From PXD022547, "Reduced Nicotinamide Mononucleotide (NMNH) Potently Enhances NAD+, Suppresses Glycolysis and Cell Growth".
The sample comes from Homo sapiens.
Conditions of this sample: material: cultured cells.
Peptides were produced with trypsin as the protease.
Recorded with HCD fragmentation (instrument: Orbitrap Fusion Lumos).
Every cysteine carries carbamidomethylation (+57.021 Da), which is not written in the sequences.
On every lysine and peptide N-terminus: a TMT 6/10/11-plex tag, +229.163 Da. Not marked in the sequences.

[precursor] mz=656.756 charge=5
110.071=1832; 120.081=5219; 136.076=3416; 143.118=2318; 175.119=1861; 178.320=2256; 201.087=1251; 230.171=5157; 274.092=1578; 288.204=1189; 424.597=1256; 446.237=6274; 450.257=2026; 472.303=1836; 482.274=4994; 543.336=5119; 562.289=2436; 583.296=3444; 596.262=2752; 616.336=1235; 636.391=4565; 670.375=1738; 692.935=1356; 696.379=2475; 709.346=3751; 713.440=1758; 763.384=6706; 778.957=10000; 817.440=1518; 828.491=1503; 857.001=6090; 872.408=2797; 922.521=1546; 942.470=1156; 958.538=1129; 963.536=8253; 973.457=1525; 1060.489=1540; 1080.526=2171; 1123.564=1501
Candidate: ELALGSNKLGDVGMAELCPGLLHPSSR - 99%
Mods: only the fixed ones | Calculated mass: 3278.7521 Da | Intensity explained: 59% | Backbone bonds with an ion: 14 of 26 | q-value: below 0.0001 | Protein's organism: Homo sapiens | Order not fixed by the main ion series: E1-A3, L4-G5, S6-K8, G10-D11, A15-L17, P19-L21, P24-S26
Fragment annotation: 778.957 [b11(2+)]; 963.536 [y9]; 446.237 [y4]; 857.001 [b13(2+)]; 230.171 [intact tag]; 543.336 [b3]; 482.274 [y9(2+)]; 636.391 [b8(2+)]; 583.296 [y5]; 696.379 [y6]; 562.289 [y10(2+)]; 175.119 [y1]; 110.071 [immonium H]; 713.440 [b5]; 922.521 [b14(2+)]; 828.491 [b12(2+)]; 1123.564 [y10]; 692.935 [b9(2+)]; 201.087 [int AE]